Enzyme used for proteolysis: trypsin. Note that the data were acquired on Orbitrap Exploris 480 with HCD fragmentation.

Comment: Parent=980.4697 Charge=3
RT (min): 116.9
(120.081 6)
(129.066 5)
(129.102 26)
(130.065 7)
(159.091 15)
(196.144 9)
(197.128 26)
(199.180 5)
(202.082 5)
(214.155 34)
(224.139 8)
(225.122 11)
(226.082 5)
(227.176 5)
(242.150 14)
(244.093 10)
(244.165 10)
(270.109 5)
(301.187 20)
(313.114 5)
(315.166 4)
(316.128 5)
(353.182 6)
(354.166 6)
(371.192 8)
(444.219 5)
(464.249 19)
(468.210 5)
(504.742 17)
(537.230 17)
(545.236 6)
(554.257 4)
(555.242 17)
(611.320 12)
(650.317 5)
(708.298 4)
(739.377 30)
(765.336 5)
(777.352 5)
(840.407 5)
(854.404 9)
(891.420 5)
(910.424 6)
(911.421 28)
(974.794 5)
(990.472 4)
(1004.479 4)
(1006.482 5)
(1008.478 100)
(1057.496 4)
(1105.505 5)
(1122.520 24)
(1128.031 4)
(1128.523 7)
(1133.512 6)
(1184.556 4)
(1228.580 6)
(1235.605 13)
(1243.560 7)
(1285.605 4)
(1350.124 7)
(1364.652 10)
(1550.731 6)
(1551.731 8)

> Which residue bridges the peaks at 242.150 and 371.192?
The spacing comes out at 129.042. That corresponds to glutamate (E), residue mass 129.043.

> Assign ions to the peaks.
immonium F = 120.081 | GA internal = 129.066 | y1-H2O = 129.102 | immonium W = 159.091 | NS internal = 202.082 | a2 = 214.155 | b2-H2O = 224.139 | b2-NH3 = 225.122 | EN-H2O internal = 226.082 | b2 = 242.150 | EN internal = 244.093 | y2 = 244.165 | PGD internal = 270.109 | y3 = 301.187 | NSL internal = 315.166 | WE internal = 316.128 | b3-H2O = 353.182 | b3-NH3 = 354.166 | b3 = 371.192 | y4 = 464.249 | b4-NH3 = 468.210 | y10²⁺ = 504.742 | PGDGAF internal = 545.236 | b5-H2O = 554.257 | b5-NH3 = 555.242 | y5 = 611.320 | y7 = 739.377 | y8 = 854.404 | b8-H2O = 910.424 | y9 = 911.421 | p-NH3³⁺ = 974.794 | y10-H2O = 990.472 | y18²⁺ = 1006.482 | y10 = 1008.478 | b9-H2O = 1057.496 | y11 = 1122.520 | y20²⁺ = 1128.031 | y20²⁺+i = 1128.523 | y21²⁺ = 1184.556 | y12 = 1235.605 | b11-H2O = 1243.560 | y13 = 1364.652 | y14 = 1550.731 | y14+i = 1551.731

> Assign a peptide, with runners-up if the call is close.
QLENSLNEFGEKWELNPGDGAFYGPK
Match confidence: confident, 99%

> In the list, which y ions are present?
y2, y3, y4, y5, y7, y8, y9, y10, y11, y12, y13, y14, y18, y20 and y21.